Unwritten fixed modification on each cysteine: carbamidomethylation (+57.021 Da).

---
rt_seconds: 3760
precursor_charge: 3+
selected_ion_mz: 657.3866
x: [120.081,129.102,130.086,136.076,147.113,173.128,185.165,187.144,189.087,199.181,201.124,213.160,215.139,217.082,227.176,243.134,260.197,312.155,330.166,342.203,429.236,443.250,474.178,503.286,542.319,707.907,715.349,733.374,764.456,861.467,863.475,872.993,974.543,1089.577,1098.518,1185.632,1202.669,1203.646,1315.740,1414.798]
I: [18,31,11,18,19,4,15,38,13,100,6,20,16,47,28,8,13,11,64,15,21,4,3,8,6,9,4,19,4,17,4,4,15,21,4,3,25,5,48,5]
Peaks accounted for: 129.10 y1-H2O+ | 130.09 y1-NH3+ | 147.11 y1+ | 173.13 internal LS-CO | 185.17 internal LV-CO | 189.09 internal SE-CO | 199.18 a2+ | 201.12 internal LS | 213.16 internal LV | 215.14 internal EL-CO | 217.08 internal SE | 227.18 b2+ | 243.13 internal EL | 260.20 y2+ | 312.16 internal LSE-H2O | 330.17 internal LSE | 342.20 internal ELV | 429.24 internal SELV | 443.25 b4+ | 503.29 y4+ | 707.91 y12++ | 733.37 y6+ | 764.46 y13++ | 861.47 y7+ | 863.48 y15-H2O++ | 974.54 y8+ | 1089.58 y9+ | 1185.63 y10-NH3+ | 1202.67 y10+ | 1315.74 y11+ | 1414.80 y12+
Peptide matches:
#1 LLSELVLLDLKTENELK (99%)
Mods: none; Formula: C89H156N20O29; Precursor error: +1.7 ppm; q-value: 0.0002; From protein: Antigen p83/100 (TPE_2735, S5ZR96); Position in protein: 419-435; Measured neutral mass: 1969.138 Da; Order not shown by the fragments: S3-E4, T12-E13, N14-E15

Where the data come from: Sample conditions: organism: Treponema pedis; material: cell pellet. The sample was digested using trypsin. The instrument used was Q Exactive.